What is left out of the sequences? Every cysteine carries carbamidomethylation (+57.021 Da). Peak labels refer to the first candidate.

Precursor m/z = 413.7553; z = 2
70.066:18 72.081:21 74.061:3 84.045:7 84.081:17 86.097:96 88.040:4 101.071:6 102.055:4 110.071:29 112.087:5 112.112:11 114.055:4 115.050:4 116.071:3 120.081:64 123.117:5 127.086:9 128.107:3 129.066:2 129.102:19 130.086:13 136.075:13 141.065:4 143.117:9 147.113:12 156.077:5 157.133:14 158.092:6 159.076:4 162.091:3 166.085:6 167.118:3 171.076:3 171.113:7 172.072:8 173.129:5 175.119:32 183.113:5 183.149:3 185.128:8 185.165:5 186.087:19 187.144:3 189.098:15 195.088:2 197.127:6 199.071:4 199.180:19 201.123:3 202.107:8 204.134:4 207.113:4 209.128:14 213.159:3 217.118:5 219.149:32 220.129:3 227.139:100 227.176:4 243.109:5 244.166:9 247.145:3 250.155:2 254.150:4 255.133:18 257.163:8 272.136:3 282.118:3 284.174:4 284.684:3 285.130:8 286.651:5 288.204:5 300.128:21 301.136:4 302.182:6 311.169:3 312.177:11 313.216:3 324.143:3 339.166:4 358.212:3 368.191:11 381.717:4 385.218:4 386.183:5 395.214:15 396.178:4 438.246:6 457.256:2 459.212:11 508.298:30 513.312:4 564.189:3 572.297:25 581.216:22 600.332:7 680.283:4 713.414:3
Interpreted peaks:
imm P	70.066
imm E-H2O	84.045
imm K-NH3	84.081
imm L/I	86.097
imm E	102.055
y1-H2O	129.102
y1-NH3	130.086
y1	147.113
a2	199.180
y2-NH3	227.139
b2	227.176
y2	244.166
y3	358.212
y5	600.332
y6	713.414
Proposed peptides: {"LLLENPK": "45%", "ILIENPK": "45%"}
Precursor neutral mass: 825.496 Da

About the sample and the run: The sample was taken from Mus musculus. Experimental condition: strain: C57BL/6; material: jejunum enterocytes. Proteins were digested with trypsin. The fragmentation method was HCD.